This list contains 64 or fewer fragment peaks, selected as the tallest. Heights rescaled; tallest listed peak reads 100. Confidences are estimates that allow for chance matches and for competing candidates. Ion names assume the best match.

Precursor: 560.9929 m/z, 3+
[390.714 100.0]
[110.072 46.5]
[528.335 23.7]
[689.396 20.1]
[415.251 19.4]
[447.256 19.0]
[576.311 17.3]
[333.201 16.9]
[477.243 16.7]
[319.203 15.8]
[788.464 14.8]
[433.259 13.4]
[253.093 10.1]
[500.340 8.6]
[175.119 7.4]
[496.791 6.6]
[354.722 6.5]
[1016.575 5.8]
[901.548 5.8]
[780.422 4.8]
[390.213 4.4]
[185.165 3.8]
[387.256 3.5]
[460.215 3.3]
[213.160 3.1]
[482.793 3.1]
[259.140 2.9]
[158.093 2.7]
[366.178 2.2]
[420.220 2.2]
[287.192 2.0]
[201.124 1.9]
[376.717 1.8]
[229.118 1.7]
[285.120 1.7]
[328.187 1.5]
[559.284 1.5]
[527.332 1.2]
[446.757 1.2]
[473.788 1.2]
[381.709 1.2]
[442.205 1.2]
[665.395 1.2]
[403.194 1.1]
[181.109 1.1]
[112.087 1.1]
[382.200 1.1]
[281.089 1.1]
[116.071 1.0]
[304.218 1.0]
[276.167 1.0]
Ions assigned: 175.119 (y1 +R); 276.167 (y2 +T); 420.220 (y4 +GS); 477.243 (y5 +G); 576.311 (y6 +V); 689.396 (y7 +L); 788.464 (y8 +V); 901.548 (y9 +I); 1016.575 (y10 +D); 287.192 (b1 +(tmt)-G); 415.251 (b2 +Q); 528.335 (b3 +I); 665.395 (b4 +H); 333.201 (b4 2+); 780.422 (b5 +D); 390.714 (b5 2+); 447.256 (b6 2+ +I); 496.791 (b7 2+ +V); 158.093 (y1-NH3); 259.140 (y2-NH3); 403.194 (y4-NH3); 460.215 (y5-NH3); 559.284 (y6-NH3); 381.709 (b5-H2O 2+); 382.200 (b5-NH3 2+); 387.256 (a2); 500.340 (a3); 185.165 (int(IV-CO)); 201.124 (int(DI-CO)); 213.160 (int(IV)); 229.118 (int(DI)); 253.093 (int(HD)); 328.187 (int(DIV)); 366.178 (int(IHD)); 110.072 (Imm-H); 112.087 (Imm-R-NH3)
First choice: (tmt)-GQIHDIVLVGGSTR
Confidence: 99%
Modified residues: a TMT 6/10/11-plex tag on the N-terminus | Chemical formula: C70[13C]4H126N21[15N]O22 | Bond coverage: 12 of 13 | From protein: Heat shock protein 8 (HSPA8, A0A669ET77) | Neutral mass: 1679.957 Da | Stretches of unproven order: G11-S12

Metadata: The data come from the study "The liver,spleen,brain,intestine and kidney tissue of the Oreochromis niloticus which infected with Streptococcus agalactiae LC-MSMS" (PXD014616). In terms of species, the sample is from Oreochromis niloticus niloticus. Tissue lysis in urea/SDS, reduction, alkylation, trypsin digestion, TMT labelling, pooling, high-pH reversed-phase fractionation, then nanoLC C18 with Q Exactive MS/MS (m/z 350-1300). The sample: fraction: 5. Protein cleavage by trypsin. Run on Q Exactive, fragmented with HCD.